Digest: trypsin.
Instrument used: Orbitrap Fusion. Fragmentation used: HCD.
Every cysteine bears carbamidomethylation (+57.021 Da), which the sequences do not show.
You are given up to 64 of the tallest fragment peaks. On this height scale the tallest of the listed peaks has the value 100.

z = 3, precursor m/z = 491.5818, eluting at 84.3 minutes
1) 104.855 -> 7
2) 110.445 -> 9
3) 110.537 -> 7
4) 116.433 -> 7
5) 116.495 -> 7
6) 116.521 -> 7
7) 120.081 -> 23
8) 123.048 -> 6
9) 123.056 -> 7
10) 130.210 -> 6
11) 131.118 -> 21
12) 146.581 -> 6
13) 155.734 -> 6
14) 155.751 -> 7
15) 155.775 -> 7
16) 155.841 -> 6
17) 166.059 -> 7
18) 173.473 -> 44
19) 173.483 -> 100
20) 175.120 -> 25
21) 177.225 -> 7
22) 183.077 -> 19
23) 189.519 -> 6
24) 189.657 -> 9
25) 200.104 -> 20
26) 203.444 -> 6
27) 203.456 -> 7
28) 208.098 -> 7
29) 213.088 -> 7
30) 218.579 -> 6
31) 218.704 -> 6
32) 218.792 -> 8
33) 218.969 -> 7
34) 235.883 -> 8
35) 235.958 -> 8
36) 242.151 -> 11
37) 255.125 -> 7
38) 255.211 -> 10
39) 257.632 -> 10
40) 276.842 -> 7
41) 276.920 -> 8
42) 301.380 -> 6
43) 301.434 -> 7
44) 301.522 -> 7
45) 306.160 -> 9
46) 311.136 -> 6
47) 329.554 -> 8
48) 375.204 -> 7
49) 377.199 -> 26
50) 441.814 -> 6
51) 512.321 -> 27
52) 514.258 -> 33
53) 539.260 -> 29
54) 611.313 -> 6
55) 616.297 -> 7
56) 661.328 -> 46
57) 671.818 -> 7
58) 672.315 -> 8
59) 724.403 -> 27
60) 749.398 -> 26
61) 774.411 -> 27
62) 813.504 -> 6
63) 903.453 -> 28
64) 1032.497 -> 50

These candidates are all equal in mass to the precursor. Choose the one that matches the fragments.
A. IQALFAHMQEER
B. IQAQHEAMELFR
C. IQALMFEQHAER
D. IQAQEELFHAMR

D

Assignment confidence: confident
Fragment annotation:
y8	1032.497
y5	661.328
y4	514.258
y7	903.453
y6	774.411
y3	377.199
y1	175.120
immonium F	120.081
b2	242.151
y4²⁺	257.632
y2	306.160
y11-NH3²⁺ iso1	672.315
y10²⁺	616.297
y11-NH3²⁺	671.818